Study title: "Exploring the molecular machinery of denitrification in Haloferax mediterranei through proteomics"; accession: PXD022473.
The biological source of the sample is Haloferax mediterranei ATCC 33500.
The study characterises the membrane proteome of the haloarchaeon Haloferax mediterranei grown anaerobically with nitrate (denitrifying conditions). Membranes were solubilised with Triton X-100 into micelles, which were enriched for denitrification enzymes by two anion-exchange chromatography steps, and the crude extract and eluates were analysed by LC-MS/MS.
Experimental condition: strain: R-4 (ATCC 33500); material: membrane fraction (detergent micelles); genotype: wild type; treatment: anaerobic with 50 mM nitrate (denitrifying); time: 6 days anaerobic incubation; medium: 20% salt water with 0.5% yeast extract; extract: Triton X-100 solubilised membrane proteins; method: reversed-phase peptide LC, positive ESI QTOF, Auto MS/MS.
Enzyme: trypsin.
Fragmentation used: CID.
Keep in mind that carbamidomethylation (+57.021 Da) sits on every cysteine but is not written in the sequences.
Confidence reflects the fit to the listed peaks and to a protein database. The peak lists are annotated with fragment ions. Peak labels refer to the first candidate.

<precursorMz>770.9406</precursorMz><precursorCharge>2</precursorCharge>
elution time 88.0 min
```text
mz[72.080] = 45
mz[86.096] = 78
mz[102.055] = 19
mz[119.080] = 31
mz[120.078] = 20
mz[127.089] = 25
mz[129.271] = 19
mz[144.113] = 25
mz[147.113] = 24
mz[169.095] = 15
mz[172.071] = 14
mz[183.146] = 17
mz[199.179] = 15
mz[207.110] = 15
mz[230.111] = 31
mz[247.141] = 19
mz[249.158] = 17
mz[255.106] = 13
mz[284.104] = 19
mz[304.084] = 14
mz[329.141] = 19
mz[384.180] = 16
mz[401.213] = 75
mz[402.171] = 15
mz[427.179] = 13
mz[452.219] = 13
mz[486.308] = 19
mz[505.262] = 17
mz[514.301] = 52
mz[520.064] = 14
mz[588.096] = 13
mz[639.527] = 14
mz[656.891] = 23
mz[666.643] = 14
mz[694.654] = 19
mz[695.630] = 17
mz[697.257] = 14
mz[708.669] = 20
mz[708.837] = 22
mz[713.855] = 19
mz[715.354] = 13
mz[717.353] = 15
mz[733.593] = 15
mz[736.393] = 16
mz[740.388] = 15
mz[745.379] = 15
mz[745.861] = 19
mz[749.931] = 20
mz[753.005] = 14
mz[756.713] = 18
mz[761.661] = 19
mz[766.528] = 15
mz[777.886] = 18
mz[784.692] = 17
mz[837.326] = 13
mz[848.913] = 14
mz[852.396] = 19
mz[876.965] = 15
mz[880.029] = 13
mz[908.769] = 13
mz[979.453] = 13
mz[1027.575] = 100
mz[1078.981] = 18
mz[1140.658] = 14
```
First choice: unassigned